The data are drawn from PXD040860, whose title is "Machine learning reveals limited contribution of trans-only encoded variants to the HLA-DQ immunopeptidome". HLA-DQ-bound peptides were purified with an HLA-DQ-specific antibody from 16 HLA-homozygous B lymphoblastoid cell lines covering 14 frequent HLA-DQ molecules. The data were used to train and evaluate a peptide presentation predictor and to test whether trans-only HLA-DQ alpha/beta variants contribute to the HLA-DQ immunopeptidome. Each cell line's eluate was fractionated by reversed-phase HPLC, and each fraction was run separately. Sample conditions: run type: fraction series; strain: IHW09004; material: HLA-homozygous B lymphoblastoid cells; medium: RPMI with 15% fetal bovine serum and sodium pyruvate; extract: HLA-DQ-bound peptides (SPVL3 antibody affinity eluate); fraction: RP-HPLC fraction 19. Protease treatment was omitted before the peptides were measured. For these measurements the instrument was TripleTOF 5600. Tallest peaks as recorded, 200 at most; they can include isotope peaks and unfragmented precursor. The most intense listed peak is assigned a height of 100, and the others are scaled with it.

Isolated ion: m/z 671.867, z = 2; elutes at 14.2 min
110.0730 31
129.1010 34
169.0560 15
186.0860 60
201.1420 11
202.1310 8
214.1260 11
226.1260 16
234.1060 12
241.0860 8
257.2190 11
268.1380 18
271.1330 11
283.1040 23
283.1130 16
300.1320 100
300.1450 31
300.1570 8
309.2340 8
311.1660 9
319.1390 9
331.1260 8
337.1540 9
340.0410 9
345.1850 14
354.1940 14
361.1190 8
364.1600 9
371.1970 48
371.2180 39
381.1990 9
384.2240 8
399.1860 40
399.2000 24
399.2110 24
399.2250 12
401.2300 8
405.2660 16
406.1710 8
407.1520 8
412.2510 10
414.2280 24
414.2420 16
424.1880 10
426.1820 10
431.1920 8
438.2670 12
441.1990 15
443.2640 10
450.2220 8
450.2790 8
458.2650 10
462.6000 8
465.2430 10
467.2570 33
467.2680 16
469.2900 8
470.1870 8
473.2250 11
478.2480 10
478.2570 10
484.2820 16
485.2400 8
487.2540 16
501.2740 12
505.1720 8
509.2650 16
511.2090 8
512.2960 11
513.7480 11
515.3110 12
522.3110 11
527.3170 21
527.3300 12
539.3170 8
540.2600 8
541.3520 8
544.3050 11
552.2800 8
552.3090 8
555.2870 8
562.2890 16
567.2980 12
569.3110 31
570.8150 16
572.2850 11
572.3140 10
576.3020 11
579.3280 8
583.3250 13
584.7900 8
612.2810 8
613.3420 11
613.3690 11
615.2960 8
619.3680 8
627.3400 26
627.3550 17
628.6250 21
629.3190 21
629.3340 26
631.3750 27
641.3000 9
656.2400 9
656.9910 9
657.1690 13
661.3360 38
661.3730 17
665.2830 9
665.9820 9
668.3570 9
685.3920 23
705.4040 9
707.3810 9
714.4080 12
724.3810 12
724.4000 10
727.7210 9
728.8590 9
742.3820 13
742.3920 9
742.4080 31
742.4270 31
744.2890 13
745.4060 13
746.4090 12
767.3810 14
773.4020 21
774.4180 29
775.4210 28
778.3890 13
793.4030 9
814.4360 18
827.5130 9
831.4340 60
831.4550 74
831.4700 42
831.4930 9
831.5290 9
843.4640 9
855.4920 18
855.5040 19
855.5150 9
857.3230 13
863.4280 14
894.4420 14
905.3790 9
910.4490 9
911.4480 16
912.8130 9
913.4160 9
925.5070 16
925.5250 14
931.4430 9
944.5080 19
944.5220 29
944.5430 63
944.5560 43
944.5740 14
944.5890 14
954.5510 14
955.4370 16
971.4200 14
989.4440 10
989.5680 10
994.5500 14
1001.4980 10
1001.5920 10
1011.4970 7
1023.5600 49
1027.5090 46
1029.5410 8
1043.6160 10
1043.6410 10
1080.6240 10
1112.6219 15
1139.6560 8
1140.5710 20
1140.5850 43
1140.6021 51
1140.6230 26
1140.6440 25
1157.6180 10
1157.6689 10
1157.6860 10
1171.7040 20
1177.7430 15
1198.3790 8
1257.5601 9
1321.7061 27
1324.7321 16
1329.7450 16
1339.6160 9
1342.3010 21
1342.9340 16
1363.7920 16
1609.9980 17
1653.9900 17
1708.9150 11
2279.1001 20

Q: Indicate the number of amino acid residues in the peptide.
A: The peptide is 13 residues long.

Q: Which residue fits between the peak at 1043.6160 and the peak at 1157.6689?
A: Delta = 114.0529; match: asparagine (N) (residue mass 114.0429).

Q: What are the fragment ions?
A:
831.46	y8
944.54	y9 +I
1043.62	y10 +V
522.31	y10(2+)
1157.67	y11 +N
579.33	y11(2+)
186.09	b2 +GQ
300.13	b3 +N
399.20	b4 +V
569.31	b6 +IG
925.51	b9 +LKD
1140.60	b11 +SQ
570.82	b11(2+)
627.34	b12(2+) +I
814.44	y8-NH3
1139.66	y11-H2O
1140.62	y11-NH3
283.10	b3-NH3
552.28	b6-NH3
994.55	b10-H2O
562.29	b11-NH3(2+)
331.13	int. DSQ
384.22	int. NVIG

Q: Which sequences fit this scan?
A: GQNVIGLKDSQIA
Conf.: 99%
Also possible: nothing close